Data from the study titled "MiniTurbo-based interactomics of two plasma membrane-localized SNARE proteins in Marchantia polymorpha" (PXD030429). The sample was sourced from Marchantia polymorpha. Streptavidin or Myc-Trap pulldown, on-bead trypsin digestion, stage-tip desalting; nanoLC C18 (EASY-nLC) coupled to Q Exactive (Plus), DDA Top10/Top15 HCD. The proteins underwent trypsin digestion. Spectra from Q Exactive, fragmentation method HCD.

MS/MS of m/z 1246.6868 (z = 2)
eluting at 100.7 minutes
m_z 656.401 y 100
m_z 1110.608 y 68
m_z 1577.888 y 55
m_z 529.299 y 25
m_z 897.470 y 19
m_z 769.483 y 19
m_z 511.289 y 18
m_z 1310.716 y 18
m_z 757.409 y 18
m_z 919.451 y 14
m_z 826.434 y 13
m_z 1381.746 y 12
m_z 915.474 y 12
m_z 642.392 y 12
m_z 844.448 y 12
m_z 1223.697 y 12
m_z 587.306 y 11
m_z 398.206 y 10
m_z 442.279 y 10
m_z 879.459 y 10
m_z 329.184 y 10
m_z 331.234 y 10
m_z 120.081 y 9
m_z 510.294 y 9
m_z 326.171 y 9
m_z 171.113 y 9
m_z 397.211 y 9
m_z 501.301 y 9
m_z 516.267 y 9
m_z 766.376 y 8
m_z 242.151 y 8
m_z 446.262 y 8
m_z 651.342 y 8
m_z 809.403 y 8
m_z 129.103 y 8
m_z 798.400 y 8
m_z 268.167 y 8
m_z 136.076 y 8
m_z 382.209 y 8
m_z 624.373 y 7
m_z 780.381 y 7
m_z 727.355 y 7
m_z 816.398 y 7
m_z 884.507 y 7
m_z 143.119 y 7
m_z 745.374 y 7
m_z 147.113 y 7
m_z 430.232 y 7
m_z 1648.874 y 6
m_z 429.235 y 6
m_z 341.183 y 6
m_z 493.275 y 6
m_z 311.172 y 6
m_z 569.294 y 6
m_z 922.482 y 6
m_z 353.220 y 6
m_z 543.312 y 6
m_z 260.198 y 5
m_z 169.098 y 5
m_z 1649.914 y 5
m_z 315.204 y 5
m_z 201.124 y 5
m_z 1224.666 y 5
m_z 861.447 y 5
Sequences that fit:
- AVASSLLDSAPVASLPEDIPLDALK, 90%
Modified residues: none | Precursor error: +6.8 ppm | Explained intensity: 73% | Backbone bonds with an ion: 19 of 24 | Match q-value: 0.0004 | Protein match: Serine decarboxylase (AXG93_1420s1010, A0A176VWP5) | Location: 24-48 | Neutral mass: 2491.359 Da
Peak identities: 147.113 is y(1), 260.198 is y(2), 331.234 is y(3), 446.262 is y(4), 656.401 is y(6), 769.483 is y(7), 884.507 is y(8), 1110.608 is y(10), 1223.697 is y(11), 1310.716 is y(12), 1381.746 is y(13), 1577.888 is y(15), 171.113 is b(2), 242.151 is b(3), 329.184 is b(4), 529.299 is b(6), 642.392 is b(7), 757.409 is b(8), 844.448 is b(9), 915.474 is b(10), 129.103 is y(1)-18, 429.235 is y(4)-17, 311.172 is b(4)-18, 398.206 is b(5)-18, 511.289 is b(6)-18, 624.373 is b(7)-18, 826.434 is b(9)-18, 897.470 is b(10)-18, 143.119 is a(2), 501.301 is a(6), 169.098 is int AP, 201.124 is int SL, 268.167 is int APV, 326.171 is int DIP, 397.211 is int PLDA, 510.294 is int PLDAL